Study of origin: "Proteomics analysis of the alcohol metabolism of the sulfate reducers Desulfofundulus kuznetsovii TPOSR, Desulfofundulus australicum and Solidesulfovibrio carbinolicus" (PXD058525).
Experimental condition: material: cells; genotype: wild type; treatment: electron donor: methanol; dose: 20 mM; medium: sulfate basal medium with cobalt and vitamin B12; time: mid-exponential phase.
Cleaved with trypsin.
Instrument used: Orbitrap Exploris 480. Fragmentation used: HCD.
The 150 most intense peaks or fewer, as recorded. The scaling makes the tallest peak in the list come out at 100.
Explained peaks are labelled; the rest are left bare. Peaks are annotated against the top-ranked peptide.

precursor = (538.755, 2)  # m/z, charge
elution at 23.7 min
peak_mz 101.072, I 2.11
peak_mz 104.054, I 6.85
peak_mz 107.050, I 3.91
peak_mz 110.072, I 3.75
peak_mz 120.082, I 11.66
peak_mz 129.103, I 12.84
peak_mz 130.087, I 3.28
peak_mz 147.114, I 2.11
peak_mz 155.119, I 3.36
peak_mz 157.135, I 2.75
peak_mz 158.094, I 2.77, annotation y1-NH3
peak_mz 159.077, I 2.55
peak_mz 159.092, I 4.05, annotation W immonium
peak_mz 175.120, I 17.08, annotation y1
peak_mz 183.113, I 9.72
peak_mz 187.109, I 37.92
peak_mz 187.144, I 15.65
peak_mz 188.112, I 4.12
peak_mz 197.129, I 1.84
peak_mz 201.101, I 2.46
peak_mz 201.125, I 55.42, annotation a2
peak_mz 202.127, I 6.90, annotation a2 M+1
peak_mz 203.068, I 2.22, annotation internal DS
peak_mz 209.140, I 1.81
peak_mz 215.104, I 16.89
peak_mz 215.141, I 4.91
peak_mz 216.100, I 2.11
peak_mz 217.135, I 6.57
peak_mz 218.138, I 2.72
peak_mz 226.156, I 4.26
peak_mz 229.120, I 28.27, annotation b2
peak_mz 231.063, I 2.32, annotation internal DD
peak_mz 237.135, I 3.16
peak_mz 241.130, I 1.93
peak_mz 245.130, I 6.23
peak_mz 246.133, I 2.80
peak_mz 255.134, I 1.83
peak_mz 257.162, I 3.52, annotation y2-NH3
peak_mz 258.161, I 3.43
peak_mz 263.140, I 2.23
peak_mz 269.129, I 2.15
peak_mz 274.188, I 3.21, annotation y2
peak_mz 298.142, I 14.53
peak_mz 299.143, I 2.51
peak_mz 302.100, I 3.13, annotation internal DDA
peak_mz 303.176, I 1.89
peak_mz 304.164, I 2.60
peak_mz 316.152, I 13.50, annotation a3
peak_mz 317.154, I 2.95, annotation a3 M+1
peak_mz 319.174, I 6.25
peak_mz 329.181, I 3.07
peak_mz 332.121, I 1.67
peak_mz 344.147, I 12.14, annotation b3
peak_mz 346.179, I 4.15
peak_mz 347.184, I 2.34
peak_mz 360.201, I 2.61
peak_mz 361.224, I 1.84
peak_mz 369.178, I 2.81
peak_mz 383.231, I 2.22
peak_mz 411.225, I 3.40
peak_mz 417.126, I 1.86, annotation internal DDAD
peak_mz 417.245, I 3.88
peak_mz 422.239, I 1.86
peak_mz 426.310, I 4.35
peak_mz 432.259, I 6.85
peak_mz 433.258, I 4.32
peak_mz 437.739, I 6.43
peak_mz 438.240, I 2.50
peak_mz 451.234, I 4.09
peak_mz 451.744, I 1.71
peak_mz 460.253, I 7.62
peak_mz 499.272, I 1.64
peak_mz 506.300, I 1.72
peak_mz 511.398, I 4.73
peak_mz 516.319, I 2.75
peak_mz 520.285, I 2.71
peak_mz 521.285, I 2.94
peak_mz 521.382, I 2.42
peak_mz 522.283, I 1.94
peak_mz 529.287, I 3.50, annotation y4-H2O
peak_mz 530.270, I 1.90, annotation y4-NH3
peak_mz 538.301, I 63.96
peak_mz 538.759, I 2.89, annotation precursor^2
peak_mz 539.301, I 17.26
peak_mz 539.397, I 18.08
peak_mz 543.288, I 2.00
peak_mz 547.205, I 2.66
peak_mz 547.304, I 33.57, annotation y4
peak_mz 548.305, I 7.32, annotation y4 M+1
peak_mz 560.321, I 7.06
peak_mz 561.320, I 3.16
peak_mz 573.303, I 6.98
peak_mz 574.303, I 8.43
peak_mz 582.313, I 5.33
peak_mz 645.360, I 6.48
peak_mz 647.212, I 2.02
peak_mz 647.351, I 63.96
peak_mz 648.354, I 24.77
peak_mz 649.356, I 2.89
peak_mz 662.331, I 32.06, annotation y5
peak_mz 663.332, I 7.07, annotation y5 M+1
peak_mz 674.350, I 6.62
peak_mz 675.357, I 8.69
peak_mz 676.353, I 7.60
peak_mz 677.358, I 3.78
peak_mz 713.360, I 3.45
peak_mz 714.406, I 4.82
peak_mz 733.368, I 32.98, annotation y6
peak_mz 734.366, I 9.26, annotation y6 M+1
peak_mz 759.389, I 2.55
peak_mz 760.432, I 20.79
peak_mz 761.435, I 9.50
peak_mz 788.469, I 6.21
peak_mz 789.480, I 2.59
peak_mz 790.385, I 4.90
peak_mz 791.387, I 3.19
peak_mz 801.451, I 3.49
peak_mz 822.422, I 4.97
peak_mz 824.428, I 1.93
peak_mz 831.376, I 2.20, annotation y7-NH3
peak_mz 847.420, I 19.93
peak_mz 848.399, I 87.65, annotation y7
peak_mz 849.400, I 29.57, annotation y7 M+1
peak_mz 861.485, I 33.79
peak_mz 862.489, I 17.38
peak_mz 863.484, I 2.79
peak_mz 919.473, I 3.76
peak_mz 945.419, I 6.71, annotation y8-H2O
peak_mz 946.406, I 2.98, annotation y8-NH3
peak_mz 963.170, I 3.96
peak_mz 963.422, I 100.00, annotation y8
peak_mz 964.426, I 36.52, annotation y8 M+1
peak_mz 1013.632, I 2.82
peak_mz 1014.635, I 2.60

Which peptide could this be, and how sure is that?
IDDADSWVR, very strong
Further peaks fit a co-eluting peptide: DVTISQLSGR, charge 2, m/z 538.30; its peaks: 215.104 = b2 | 319.174 = y3 | 432.259 = y4 | 560.321 = y5 | 647.351 = y6 | 760.432 = y7 | 861.485 = y8